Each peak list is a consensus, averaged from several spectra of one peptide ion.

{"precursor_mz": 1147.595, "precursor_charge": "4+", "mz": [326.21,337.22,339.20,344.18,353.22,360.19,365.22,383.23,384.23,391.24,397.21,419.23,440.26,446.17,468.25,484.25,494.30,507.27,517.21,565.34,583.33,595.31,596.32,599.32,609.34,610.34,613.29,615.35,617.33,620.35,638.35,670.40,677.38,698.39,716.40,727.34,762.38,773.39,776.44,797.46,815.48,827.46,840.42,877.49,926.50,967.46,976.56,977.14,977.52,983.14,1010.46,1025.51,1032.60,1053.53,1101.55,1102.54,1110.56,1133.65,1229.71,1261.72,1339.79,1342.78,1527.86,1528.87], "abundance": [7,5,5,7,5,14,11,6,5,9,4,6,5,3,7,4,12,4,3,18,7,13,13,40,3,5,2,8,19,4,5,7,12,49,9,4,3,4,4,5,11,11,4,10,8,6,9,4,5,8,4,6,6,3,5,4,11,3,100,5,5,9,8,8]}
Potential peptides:
1) QGVVTDN[Deamidated]GNVILDVHGMEILDPIAMENAINAIPGVVTVGLFANR	uncertain, 55%
2) QGVVTDNGNVILDVHGMEILDPIAMEN[Deamidated]AINAIPGVVTVGLFANR	outside chance, 15%
3) QGVVTDNGN[Deamidated]VILDVHGMEILDPIAMENAINAIPGVVTVGLFANR	outside chance, 15%
4) QGVVTDNGNVILDVHGMEILDPIAMENAIN[Deamidated]AIPGVVTVGLFANR	outside chance, 5%
The peaks do not settle the modification site.
Protein: Ribose-5-phosphate isomerase A (rpiA, P0A7Z0)
Position in protein: 158-201
Annotation, taking the likeliest candidate: [(339.20, "int(AIPG)"), (353.22, "int(PGVV)"), (360.19, "y3"), (384.23, "b4"), (397.21, "int(DPIA)"), (446.17, "int(AMEN)"), (468.25, "b5-NH3"), (507.27, "y4"), (615.35, "y12²⁺"), (620.35, "y5"), (677.38, "y6"), (773.39, "b15-NH3²⁺"), (776.44, "y7"), (877.49, "y8"), (967.46, "b10-H2O"), (976.56, "y9"), (1053.53, "b20²⁺"), (1102.54, "b21-NH3²⁺"), (1229.71, "y12"), (1342.78, "y13"), (1527.86, "y15"), (1528.87, "y15 13C")]

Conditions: Organism(s): Escherichia coli. The spectra were recorded with HCD fragmentation.